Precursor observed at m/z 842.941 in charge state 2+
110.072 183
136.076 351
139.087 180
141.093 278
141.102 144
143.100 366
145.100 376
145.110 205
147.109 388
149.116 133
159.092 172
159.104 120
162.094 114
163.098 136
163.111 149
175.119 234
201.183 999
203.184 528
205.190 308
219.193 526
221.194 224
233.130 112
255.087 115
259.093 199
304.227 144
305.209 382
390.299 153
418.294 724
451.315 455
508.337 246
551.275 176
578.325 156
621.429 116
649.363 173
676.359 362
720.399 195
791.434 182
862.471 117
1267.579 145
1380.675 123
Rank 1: (itraq8)-ISNQFDWALMR
Confidence: 90%
Next best: nothing close
Mods: an iTRAQ 8-plex tag on the N-terminus; Chemical formula: C69[13C]7H117N20[15N]O20S; Calculated monoisotopic mass: 1683.8710 Da; Matched intensity: 17%; Source protein: Leucine-rich PPR motif-containing protein, mitochondrial (LRPPRC, P42704); Protein positions: 79-89; Taxon: Homo sapiens; Observed mass: 1683.867 Da; Residues the ladder does not order: S2-D6, W7-M10
Assigned peaks:
mz,ion
175.119,y1
676.359,y5
1267.579,y10
418.294,b1
390.299,a1
159.092,imm(W)

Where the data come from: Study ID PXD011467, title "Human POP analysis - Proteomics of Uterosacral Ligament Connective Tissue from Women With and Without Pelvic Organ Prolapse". Sample species: Homo sapiens. The sample: material: uterosacral ligament connective tissue. Cleavage enzyme: trypsin. Note that the instrument was Q Exactive.